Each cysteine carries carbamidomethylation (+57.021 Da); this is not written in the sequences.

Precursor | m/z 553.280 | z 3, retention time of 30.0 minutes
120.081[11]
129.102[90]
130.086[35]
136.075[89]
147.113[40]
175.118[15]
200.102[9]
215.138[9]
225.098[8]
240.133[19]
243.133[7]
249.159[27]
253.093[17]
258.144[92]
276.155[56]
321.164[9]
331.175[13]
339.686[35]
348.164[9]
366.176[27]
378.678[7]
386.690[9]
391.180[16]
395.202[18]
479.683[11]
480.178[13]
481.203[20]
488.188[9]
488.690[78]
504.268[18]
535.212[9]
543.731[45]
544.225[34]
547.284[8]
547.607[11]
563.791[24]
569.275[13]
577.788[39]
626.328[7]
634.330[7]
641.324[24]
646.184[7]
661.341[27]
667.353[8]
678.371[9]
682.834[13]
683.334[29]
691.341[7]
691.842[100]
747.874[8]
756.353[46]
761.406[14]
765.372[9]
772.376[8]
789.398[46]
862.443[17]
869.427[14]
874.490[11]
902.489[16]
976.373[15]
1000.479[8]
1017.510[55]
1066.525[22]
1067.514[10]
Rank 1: YLRNNQIDHIDEK 0.99
Mods: none; Molecular formula: C71H112N22O24; Explained intensity: 71%; Protein match: Lumican (LUM, P51884); Location: 72-84; Termini: one end was not made by the enzyme
Marked peaks:
y1-H2O: 129.102
y1-NH3: 130.086
imm Y: 136.075
y1: 147.113
internal-DH-CO: 225.098
a2: 249.159
internal-DH: 253.093
y2-H2O: 258.144
y2: 276.155
y5²⁺: 321.164
b5²⁺: 331.175
internal-IDH: 366.176
y6²⁺: 378.678
b6-NH3²⁺: 386.690
y3: 391.180
b6²⁺: 395.202
internal-DHID: 481.203
y4: 504.268
prec-H2O³⁺: 547.284
prec-NH3³⁺: 547.607
b9-NH3²⁺: 569.275
b9²⁺: 577.788
b10²⁺: 634.330
y5: 641.324
b5: 661.341
b11-H2O²⁺: 682.834
b11-NH3²⁺: 683.334
y11²⁺: 691.341
b11²⁺: 691.842
y12²⁺: 747.874
y6: 756.353
a6: 761.406
b6-NH3: 772.376
b6: 789.398
y7: 869.427
a7: 874.490
b7: 902.489
b8-NH3: 1000.479
b8: 1017.510

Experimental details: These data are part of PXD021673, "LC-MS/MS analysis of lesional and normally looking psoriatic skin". The biological material was derived from Homo sapiens. Sample conditions: material: healthy skin; clinical group: healthy volunteer. Proteolytic enzyme: trypsin. MS instrument: Q Exactive | fragmentation: HCD.